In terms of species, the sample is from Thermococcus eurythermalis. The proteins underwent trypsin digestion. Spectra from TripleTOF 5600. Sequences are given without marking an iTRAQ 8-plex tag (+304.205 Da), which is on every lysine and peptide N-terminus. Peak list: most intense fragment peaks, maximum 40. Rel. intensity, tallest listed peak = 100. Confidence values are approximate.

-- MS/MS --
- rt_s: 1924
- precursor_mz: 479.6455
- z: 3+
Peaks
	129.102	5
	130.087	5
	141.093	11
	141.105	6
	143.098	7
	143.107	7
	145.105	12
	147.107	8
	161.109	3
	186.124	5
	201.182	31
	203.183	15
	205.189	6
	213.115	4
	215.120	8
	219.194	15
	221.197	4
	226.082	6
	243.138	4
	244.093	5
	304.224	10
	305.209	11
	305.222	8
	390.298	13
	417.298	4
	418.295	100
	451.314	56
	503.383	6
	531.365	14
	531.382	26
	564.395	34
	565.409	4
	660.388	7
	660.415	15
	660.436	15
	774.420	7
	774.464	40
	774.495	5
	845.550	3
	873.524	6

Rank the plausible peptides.
LIENVIK (0.99)

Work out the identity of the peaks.
451.314 [y1], 564.395 [y2], 418.295 [b1], 531.382 [b2], 660.415 [b3], 774.464 [b4], 873.524 [b5], 390.298 [a1], 503.383 [a2], 226.082 [EN-H2O internal], 244.093 [EN internal], 305.209 [cleaved tag]

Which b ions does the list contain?
b1, b2, b3, b4 and b5.

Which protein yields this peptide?
Phosphoenolpyruvate synthase (TEU_06000, A0A097QTV2), residues 713 to 719.

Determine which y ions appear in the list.
y1 and y2.

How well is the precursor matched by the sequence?
Against the calculated m/z of 479.6481, the error is -5.4 ppm.